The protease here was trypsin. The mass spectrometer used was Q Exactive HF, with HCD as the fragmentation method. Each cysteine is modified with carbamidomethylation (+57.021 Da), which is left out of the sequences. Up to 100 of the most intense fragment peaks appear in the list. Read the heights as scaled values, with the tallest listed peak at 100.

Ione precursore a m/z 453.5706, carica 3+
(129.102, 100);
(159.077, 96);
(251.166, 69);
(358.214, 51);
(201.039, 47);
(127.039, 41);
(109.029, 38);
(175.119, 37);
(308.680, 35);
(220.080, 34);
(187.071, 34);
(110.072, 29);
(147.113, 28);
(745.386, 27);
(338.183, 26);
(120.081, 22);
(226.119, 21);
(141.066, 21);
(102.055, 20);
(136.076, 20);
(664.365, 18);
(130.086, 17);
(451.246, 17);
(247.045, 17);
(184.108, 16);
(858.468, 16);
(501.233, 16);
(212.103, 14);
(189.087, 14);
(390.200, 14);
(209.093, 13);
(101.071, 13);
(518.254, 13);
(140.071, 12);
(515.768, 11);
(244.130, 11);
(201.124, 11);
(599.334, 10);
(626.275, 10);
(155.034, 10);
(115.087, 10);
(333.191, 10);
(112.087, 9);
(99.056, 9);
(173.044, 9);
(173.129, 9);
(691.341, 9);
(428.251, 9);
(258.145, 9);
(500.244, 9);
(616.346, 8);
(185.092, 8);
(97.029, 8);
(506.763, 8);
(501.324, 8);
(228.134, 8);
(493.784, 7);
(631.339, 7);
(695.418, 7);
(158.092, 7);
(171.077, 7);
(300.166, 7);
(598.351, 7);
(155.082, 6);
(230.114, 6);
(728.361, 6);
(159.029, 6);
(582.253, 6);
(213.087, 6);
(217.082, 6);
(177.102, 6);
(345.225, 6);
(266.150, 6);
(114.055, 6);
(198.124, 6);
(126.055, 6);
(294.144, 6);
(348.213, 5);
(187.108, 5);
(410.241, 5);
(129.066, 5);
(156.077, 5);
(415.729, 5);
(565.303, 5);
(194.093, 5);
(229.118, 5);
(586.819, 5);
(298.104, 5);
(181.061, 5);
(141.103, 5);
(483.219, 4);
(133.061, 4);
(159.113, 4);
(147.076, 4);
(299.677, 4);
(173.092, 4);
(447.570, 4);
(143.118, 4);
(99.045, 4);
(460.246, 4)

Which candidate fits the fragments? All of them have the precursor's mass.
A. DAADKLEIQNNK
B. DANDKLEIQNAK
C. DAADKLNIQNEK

Answer: C
Matching the b and y ions to the spectrum gives 9 for A, 4 for B and 11 for C.

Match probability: 99%
Labelled peaks:
101.071 immonium Q
102.055 immonium E
129.102 y1-H2O+
130.086 y1-NH3+
147.113 y1+
159.077 a2+
187.071 b2+
230.114 a3+
258.145 y2-H2O+
390.200 y3+
428.251 internal ADKL
447.570 p-H2O+++
483.219 b5-H2O+
493.784 y8++
500.244 y4-H2O+
501.233 b5+
518.254 y4+
586.819 y10++
631.339 y5+
728.361 b7+
745.386 y6+
858.468 y7+